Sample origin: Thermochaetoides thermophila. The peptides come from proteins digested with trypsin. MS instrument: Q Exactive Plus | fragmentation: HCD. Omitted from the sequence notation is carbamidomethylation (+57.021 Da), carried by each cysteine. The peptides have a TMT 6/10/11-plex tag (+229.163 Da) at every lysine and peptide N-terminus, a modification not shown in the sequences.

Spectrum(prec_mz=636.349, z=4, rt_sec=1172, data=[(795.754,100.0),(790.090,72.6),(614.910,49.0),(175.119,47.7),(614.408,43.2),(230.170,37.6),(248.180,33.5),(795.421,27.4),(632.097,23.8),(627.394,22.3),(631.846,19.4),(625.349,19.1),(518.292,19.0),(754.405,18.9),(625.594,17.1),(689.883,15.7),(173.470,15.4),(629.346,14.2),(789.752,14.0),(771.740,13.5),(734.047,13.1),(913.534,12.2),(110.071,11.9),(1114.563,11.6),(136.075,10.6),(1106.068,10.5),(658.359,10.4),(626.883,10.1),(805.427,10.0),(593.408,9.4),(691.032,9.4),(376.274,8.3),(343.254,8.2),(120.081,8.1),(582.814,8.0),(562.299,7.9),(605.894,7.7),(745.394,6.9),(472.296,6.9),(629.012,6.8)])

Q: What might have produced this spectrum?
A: IEGESFKEETTWKDR, 0.99

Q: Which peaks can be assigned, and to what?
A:
* 120.081 = imm F
* 175.119 = y1+
* 230.170 = intact tag
* 343.254 = b1+
* 472.296 = b2+
* 518.292 = y6++
* 582.814 = y7++
* 629.012 = y11+++
* 629.346 = y11+++ isotope
* 631.846 = p-H2O++++
* 632.097 = p-NH3++++
* 658.359 = b4+
* 689.883 = b8++
* 691.032 = y13+++
* 734.047 = y14+++
* 745.394 = b5+
* 754.405 = b9++
* 790.090 = b14+++

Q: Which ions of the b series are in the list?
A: b1, b2, b4, b5, b8, b9 and b14.

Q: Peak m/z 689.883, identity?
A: m/z 689.883 is b8++: the first 8 residues (IEGESFKE), charge 2+.

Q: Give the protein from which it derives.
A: Uncharacterized protein (CTHT_0057800, G0SCM9, Chaetomium thermophilum), residues 723 to 737.

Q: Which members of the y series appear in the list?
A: y1, y6, y7, y11, y13 and y14.